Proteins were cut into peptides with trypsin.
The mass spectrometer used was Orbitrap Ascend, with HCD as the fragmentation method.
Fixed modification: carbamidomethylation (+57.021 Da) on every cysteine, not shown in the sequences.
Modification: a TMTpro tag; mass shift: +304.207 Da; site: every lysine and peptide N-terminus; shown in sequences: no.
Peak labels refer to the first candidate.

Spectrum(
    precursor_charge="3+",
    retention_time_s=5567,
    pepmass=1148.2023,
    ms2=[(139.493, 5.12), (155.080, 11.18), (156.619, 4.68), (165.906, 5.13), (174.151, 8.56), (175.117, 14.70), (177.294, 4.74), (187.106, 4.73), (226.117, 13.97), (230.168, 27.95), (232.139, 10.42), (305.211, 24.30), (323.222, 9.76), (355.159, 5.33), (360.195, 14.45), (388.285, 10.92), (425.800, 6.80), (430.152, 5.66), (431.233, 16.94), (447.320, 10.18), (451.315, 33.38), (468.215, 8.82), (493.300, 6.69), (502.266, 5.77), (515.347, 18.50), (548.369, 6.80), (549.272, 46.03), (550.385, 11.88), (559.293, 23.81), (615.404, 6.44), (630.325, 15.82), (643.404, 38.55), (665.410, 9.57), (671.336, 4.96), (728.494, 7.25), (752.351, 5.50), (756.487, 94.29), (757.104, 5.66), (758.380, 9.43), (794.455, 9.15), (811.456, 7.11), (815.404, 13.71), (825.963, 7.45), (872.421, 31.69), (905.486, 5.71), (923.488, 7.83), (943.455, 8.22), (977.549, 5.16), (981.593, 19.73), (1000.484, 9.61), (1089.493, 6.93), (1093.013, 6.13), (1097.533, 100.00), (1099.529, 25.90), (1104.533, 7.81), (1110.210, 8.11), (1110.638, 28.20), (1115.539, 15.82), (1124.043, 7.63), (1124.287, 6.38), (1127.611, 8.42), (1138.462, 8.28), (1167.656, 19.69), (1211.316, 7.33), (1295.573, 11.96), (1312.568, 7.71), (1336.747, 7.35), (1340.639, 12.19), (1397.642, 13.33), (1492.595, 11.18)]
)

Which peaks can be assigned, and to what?
1097.533 y15, 756.487 b4, 549.272 y15++, 643.404 b3, 872.421 y12, 1110.638 b8, 305.211 whole tag, 559.293 y7, 981.593 b7, 1167.656 b9, 515.347 b2, 431.233 y5, 630.325 y8, 1115.539 p-H3PO4+++, 175.117 y1, 360.195 y4, 226.117 int PGA, 815.404 y11, 1397.642 y19, 155.080 int PG, 232.139 y2, 1000.484 y14, 758.380 y10, 1138.462 y27++, 943.455 y13, 728.494 a4, 1089.493 y27-H3PO4++, 615.404 a3, 502.266 y6, 355.159 int PGAE

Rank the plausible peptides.
PLQLPGAEGPAIS[Phospho]DGEEGGGEPGAGGGAAGAAGAGR
Chance of being right: 0.99